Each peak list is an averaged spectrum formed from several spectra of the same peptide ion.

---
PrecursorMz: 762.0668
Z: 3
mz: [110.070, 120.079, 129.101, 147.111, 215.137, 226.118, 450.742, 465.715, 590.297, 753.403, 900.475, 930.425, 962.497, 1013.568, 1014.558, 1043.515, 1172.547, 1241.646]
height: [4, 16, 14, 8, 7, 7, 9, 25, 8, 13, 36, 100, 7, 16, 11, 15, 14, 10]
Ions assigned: 147.111 y1 +K, 930.425 y8, 465.715 y8²⁺, 1043.515 y9 +L, 1172.547 y10 +E, 753.403 b7, 900.475 b8 +F, 450.742 b8²⁺, 1013.568 b9 +I, 129.101 y1-H2O, 226.118 internal PQ, 120.079 immonium F, 1014.558 b9 isotope
Top hit: GEKVPELFIVELPQDEAGWK
Chance of being right: 0.90
Molecular formula: C106H162N24O32; Calculated mass: 2283.1787 Da; Explained intensity: 89%; Protein match: Uncharacterized protein YidR (yidR, P31455); Protein positions: 238-257; Species: Escherichia coli

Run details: The specimen is from Escherichia coli. MS/MS fragmentation: HCD.